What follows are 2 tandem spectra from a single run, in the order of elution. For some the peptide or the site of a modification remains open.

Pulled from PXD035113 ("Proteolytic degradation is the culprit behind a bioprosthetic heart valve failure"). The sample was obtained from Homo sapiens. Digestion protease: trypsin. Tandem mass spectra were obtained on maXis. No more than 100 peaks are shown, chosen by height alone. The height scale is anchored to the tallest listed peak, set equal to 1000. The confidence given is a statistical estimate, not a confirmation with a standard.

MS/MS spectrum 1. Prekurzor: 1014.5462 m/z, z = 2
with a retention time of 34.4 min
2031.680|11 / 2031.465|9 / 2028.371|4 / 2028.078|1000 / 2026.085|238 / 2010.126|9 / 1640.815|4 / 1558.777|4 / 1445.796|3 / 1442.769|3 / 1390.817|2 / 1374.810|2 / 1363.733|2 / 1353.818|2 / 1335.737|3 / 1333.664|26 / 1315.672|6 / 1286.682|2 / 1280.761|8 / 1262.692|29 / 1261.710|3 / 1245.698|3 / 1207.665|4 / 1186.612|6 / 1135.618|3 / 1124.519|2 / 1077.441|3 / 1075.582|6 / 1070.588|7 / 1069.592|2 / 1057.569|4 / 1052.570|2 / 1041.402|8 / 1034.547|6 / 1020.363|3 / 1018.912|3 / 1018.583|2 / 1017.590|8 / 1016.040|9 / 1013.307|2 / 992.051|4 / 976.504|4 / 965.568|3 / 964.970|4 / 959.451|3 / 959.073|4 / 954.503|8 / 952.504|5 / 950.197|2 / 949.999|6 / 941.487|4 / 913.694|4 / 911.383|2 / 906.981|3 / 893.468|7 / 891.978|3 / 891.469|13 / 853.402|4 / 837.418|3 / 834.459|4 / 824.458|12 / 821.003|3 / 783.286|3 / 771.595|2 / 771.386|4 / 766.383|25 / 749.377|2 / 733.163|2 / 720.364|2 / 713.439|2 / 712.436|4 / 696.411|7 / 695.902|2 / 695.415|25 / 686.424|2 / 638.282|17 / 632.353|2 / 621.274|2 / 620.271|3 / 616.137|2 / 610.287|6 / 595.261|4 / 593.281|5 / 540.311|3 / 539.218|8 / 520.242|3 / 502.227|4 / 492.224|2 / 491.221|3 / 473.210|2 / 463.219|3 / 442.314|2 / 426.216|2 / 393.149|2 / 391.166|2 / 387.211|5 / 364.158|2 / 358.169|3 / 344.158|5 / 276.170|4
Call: VFDEFKPLVEEPQN[Ammonia-loss]LIK
Probability correct: 20%
Alternatives: VFDEFKPLVEEPQ[Ammonia-loss]NLIK, 15%
The site of the modification is ambiguous.
Marked peaks (first sequence): parent (2028.078) | y11 (1262.692) | b11 (1333.664) | y6 (695.415) | b6 (766.383) | b5 (638.282) | y15++ (891.469) | y7 (824.458) | a5 (610.287) | b11-H2O (1315.672) | b10-H2O (1186.612) | y9-H2O (1034.547) | b9 (1075.582) | b3-H2O (344.158) | b8 (976.504) | b13 (1558.777) | b16++ (941.487) | b13-NH3++ (771.386) | b9-H2O (1057.569) | y15++ isotope (891.978) | b5-H2O (620.271) | b4 (491.221) | a4 (463.219) | b4-H2O (473.210) | y9 (1052.570) | b4 isotope (492.224) | y12++ (695.902) | y12 (1390.817) | b5-H2O isotope (621.274)

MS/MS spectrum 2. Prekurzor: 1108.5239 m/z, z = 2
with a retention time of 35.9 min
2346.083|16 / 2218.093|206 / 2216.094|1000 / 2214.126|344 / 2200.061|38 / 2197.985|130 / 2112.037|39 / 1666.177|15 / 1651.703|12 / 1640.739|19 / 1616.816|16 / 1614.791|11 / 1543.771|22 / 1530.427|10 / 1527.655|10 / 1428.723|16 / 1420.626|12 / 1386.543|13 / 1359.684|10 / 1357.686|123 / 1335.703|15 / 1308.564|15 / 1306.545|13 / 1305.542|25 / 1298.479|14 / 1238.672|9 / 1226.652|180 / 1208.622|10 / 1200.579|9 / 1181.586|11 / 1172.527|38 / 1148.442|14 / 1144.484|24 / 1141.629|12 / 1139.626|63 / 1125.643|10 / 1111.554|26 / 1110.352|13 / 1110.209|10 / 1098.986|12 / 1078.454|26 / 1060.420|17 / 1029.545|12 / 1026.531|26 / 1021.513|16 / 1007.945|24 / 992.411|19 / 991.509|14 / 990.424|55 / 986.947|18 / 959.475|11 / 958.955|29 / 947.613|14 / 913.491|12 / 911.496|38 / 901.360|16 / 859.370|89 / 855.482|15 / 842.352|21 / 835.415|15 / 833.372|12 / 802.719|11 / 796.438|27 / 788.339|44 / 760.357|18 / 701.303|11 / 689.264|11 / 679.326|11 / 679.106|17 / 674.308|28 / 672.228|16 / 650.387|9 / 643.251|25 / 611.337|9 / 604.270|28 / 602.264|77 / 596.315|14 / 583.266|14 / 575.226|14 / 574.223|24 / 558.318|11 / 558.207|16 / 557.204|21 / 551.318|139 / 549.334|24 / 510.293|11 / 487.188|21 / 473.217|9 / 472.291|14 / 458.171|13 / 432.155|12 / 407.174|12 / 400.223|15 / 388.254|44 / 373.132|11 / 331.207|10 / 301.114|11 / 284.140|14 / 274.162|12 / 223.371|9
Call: [Carbamidomethyl]-IMNGEADAMSLDGGFVYIAGK
Probability correct: 65%
Alternatives: IMNGE[Carbamidomethyl]ADAMSLDGGFVYIAGK, 5%
The site of the modification is ambiguous.
Marked peaks (first sequence): y12 (1226.652) | y5 (551.318) | y13 (1357.686) | b8 (859.370) | b5 (602.264) | y11 (1139.626) | b9 (990.424) | b7 (788.339) | y4 (388.254) | b11-H2O (1172.527) | y9 (911.496) | y10 (1026.531) | b12 (1305.542) | y15 (1543.771) | b8-NH3 (842.352) | b10-NH3 (1060.420) | y14 (1428.723) | b2-H2O (284.140) | b12 isotope (1306.545) | internal MNGE (432.155) | a2 (274.162) | y16 (1614.791) | internal NGE (301.114) | y12-H2O (1208.622) | b4 (473.217) | y6 (650.387)